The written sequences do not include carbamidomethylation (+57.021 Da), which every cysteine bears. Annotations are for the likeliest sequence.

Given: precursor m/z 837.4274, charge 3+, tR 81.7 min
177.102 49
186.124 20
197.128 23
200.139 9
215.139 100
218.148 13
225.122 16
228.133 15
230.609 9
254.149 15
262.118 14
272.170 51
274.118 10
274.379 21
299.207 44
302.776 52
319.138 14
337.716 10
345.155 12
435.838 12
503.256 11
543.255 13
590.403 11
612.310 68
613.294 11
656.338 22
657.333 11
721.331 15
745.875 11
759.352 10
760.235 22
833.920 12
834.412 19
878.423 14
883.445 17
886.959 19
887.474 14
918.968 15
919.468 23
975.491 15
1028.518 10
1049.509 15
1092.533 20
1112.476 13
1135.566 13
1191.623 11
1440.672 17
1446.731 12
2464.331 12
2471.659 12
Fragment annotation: 215.139 = a2+, 225.122 = b2-H2O+, 272.170 = y2+, 319.138 = internal GFN, 543.255 = b5-H2O+, 612.310 = y5+, 613.294 = y10++, 656.338 = b6-H2O+, 657.333 = b6-NH3+, 759.352 = y6+, 833.920 = y14++, 883.445 = y15++, 918.968 = y16++, 919.468 = y16++ isotope, 975.491 = y17++, 1112.476 = y9+, 1440.672 = y12+
Peptide call: EIGFNLAVLLTNLSEHM[+15.9949]PNEPR
Match confidence: probable
Modifications: oxidation on M17 | Formula: C110H176N30O35S | Theoretical neutral mass: 2509.2635 Da | Share of listed intensity explained: 43% | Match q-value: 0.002 | Observed mass: 2509.260 Da

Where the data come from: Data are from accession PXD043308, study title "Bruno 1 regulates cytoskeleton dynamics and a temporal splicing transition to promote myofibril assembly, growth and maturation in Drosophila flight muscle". Organism: Drosophila melanogaster. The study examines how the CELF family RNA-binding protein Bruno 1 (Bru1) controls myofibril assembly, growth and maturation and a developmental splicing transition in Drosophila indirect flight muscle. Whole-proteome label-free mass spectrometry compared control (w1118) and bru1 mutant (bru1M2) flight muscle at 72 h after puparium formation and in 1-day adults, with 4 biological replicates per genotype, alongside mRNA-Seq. Sample details: material: flight muscle. Enzyme used for proteolysis: trypsin. MS2 spectra: HCD, acquired on Q Exactive HF.